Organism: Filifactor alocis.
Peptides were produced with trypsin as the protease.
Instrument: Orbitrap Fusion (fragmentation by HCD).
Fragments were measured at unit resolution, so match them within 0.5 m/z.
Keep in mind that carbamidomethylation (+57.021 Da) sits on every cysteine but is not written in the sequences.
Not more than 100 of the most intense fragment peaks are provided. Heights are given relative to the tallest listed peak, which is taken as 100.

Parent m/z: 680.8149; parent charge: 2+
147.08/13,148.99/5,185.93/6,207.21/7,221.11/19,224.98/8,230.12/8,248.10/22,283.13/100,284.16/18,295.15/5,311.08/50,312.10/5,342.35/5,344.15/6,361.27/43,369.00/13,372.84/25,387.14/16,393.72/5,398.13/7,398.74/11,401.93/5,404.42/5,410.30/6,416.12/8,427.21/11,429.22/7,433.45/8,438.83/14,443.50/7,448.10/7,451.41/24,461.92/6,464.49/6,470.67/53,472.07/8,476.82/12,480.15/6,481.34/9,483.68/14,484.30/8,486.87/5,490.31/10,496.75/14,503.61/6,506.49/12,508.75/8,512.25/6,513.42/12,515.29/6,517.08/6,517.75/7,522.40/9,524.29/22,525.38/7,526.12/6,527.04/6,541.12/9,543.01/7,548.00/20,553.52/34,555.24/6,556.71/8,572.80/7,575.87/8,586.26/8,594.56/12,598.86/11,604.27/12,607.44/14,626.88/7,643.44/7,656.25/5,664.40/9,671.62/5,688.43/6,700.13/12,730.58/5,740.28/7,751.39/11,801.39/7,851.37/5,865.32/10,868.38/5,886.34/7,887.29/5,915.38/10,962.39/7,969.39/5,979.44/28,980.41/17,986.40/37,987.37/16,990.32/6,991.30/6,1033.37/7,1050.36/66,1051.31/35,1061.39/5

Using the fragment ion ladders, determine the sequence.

The neutral mass calculated from the precursor m/z 680.8149 and charge 2+ is 1359.615 Da.

Stepping through the y ions from the C-terminus, beginning from water plus a proton (19.018):
y1 147.08: +128.06 = K/Q
y2 248.10: +101.02 = T
y3 361.27: +113.17 = L/I
y5 604.27: +243.00 = maybe D + K/Q, or E + N, or G + W, or R + S; order not shown
y6 751.39: +147.12 = a gap consistent with F, or M(+15.99)
y7 865.32: +113.93 = N
y8 979.44: +114.12 = N
y9 1050.36: +70.92 = A
From the last y ion to the intact peptide (MH+): 310.26 = maybe F + Y, or M(+15.99) + Y; order not shown

So far the sequence reads {310.26}ANN{147.12}{243.00}LT(K/Q), with masses in place of the unread parts. L = Leu or Ile.

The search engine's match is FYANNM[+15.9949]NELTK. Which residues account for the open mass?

310.26 Da is FY, whose residues add up to 310.132.
147.12 Da is M[+15.9949], whose residues add up to 147.035.
243.00 Da is NE, whose residues add up to 243.086.
The peptide's calculated mass is 1359.613 Da.

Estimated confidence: confident
What each peak is: a2 (283.13); y9 (1050.36); b2 (311.08); y3 (361.27); y9 isotope (1051.31); y8 (979.44); y2 (248.10); y8 isotope (980.41); y10++ (607.44); y1 (147.08); y5 (604.27); y6 (751.39); y7 (865.32); y4 or y8++ (490.31); y5-H2O (586.26); y2-H2O (230.12); y9-NH3 (1033.37); b6-NH3 (740.28); y8-NH3 (962.39); y3-NH3 (344.15)